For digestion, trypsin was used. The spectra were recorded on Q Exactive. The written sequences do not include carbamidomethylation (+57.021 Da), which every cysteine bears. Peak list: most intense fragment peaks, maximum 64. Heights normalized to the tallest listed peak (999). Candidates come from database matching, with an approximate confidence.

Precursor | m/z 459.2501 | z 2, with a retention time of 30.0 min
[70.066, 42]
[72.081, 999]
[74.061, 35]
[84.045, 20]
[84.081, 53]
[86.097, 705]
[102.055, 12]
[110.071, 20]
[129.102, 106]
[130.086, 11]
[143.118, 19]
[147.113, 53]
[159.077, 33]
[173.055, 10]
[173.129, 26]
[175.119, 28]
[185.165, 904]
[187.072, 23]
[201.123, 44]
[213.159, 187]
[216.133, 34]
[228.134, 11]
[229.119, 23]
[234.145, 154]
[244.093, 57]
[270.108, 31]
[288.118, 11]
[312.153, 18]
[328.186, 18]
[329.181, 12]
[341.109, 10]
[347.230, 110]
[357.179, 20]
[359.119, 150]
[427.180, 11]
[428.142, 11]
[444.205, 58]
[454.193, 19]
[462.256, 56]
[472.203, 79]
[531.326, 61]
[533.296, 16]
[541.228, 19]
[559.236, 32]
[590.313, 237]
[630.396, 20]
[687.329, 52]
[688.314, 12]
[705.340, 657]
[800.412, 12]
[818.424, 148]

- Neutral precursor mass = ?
  The expression (m/z − 1.00728) × 2 evaluates to 916.486 Da.

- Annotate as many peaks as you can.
  immonium V (72.081), a2 (185.165), immonium L/I (86.097), y7 (705.340), y6 (590.313), b2 (213.159), y2 (234.145), int DGAD (359.119), y8 (818.424), y3 (347.230), y1-H2O (129.102), int DGA (244.093), y4 (462.256), immonium K-NH3 (84.081), y1 (147.113), y7-H2O (687.329), int LS (201.123), y2-H2O (216.133), int AD-CO (159.077), int LS-CO (173.129), int AD (187.072), int LD (229.119), int LDGA (357.179), b3 (328.186), y5 (533.296), y8-H2O (800.412), y7-NH3 (688.314), y1-NH3 (130.086), int DG (173.055)

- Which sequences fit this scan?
  VLDGADLSK
Confidence: high

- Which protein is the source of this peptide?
  Beta-phosphoglucomutase (RAM_15150, A0A9R0U8D6), residues 144 to 152.

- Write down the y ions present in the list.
  y1, y2, y3, y4, y5, y6, y7 and y8.

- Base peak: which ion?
  m/z 72.081 is identified as immonium V, representing the immonium ion of valine.

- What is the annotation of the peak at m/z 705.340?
  The ion y7 gives the peak at m/z 705.340; it corresponds to the last 7 residues (DGADLSK), charge 1+.